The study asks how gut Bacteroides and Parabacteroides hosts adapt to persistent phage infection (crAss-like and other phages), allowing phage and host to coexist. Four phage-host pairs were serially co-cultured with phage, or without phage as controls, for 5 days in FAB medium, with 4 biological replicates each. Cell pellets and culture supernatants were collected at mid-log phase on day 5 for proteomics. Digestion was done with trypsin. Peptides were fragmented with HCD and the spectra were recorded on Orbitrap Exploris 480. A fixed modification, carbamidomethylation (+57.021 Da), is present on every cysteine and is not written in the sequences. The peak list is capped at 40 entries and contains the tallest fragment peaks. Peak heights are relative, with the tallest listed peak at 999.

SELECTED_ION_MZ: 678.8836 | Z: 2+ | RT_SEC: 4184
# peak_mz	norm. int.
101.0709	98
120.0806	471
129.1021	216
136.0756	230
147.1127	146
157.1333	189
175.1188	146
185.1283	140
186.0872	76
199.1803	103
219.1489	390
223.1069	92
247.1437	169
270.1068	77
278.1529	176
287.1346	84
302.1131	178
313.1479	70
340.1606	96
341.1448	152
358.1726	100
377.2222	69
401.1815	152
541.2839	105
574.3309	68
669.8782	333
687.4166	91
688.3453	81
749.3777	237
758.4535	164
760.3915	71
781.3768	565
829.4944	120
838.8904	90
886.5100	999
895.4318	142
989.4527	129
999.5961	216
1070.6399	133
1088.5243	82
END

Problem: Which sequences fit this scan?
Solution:
* QGTAIGAAINLATR [99%]

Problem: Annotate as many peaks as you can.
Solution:
* 101.0709 = a1
* 157.1333 = internal AI-CO
* 175.1188 = y1
* 185.1283 = internal AI
* 186.0872 = b2
* 270.1068 = b3-NH3
* 287.1346 = b3
* 340.1606 = b4-H2O
* 341.1448 = b4-NH3
* 358.1726 = b4
* 574.3309 = y5
* 669.8782 = parent-H2O²⁺
* 687.4166 = y6
* 758.4535 = y7
* 829.4944 = y8
* 886.5100 = y9
* 999.5961 = y10
* 1070.6399 = y11

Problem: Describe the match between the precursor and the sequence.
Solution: A theoretical m/z of 678.8833 puts the error at +0.4 ppm.

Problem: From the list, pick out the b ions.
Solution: b2, b3 and b4.

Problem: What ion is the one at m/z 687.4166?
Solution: The peak at m/z 687.4166 is the ion y6, which here means the last 6 residues (INLATR), charge 1+.

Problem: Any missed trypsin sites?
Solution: Missed sites: 0.